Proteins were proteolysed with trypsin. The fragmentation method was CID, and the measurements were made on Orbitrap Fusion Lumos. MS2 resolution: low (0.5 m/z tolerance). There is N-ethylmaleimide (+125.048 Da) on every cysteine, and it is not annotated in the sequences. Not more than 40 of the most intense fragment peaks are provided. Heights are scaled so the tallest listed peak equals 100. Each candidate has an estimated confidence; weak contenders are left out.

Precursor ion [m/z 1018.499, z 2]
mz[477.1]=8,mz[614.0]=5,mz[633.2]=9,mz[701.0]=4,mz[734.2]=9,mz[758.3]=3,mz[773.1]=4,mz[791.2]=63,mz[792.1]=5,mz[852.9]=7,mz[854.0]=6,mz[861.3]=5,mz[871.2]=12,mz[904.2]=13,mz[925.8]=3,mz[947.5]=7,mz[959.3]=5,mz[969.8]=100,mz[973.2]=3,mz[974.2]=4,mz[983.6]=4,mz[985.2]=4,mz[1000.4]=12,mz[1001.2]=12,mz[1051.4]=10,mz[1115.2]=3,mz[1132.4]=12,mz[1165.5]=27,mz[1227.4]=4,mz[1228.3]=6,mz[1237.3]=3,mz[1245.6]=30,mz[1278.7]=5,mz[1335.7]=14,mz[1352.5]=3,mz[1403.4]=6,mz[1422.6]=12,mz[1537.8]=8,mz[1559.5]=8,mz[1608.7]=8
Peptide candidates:
  NAELADSGINFIGTGVSGGEK: very high
Formula: C86H138N24O33 | Matched intensity: 61% | Cleavages seen: 14 of 20 | Measured neutral mass: 2034.983 Da | Order not fixed by the main ion series: N1-A2, G15-V16, S17-K21
Interpreted peaks: 477.1 y5, 633.2 y7 +GV, 734.2 y8 +T, 791.2 y9 +G, 904.2 y10 +I, 1051.4 y11 +F, 1165.5 y12 +N, 1278.7 y13 +I, 1335.7 y14 +G, 1422.6 y15 +S, 1537.8 y16 +D, 1608.7 y17 +A, 861.3 y18^2+ +L, 925.8 y19^2+ +E, 614.0 b6, 701.0 b7 +S, 758.3 b8 +G, 871.2 b9 +I, 985.2 b10 +N, 1132.4 b11 +F, 1245.6 b12 +I, 1403.4 b14 +GT, 1559.5 b16 +GV, 1227.4 b12-H2O, 792.1 y9 M+1